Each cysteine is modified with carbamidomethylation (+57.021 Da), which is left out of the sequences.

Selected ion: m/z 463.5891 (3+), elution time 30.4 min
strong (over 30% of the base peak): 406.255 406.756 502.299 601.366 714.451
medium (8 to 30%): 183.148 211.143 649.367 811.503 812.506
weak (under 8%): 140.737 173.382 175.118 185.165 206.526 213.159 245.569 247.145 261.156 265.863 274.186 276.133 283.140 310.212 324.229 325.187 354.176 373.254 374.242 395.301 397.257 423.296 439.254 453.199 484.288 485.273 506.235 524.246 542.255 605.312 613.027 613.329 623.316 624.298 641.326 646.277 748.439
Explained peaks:
| m/z | ion |
|---|---|
| 502.299 | y4 |
| 649.367 | y5 |
| 748.439 | y6 |
| 374.242 | y3 |
| 524.246 | b6-18 |
| 641.326 | b7 |
| 623.316 | b7-18 |
| 485.273 | y4-17 |
| 542.255 | b6 |
| 261.156 | y2 |
| 283.140 | b3 |
| 354.176 | b4 |
| 484.288 | y4-18 |
| 613.329 | a7 |
| 624.298 | b7-17 |
| 325.187 | y5^2+ |
Top hit: APNASTVVFQLNK
Probability: 0.99
Molecular formula: C62H101N17O19
Calculated mass: 1387.7460 Da
Precursor mass error: -0.4 ppm
Share of listed intensity explained: 17%
Cleavages seen: 8 of 12
Source protein: Periplasmic oligopeptide-binding protein (oppA, A0A0D8FXN5)
Termini: one end was not made by the enzyme
Residues the ladder does not order: A1-N3, S5-T6, N12-K13

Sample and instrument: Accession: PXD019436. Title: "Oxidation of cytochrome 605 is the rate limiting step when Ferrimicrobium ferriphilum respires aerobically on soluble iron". Species: Ferrimicrobium acidiphilum DSM 19497. Conditions of this sample: strain: DSM 19497; material: cells. Digest: trypsin. Measured on Orbitrap Fusion (HCD).